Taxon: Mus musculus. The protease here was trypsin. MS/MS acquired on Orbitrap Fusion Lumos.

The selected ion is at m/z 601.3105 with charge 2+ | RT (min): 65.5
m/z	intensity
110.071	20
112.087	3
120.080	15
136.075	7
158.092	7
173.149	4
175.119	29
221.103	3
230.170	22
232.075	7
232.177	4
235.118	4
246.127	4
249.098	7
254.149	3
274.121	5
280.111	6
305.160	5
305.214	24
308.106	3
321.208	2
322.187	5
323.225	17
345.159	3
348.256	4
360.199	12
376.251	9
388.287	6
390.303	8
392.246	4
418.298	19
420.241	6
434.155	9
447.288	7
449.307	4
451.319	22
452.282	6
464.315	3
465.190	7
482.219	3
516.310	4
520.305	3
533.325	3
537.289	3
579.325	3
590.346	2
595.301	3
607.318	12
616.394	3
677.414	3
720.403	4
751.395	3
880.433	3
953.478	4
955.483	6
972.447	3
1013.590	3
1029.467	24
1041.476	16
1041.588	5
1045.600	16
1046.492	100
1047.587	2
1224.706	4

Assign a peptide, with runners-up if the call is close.
[+304.2071]-AAC[+57.0215]LC[+57.0215]FR
Match probability: 0.99

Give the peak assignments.
imm. R-NH3 = 112.087; imm. F = 120.080; y1-NH3 = 158.092; y1 = 175.119; y2-NH3 = 305.160; whole tag = 305.214; y2 = 322.187; internal AC[+57.0215]L = 345.159; a1 = 348.256; b1 = 376.251; internal C[+57.0215]LC[+57.0215] = 434.155; b2 = 447.288; y3-NH3 = 465.190; y3 = 482.219; a3 = 579.325; y4 = 595.301; b3 = 607.318; b4 = 720.403; b5 = 880.433

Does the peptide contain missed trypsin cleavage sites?
Missed cleavages: none.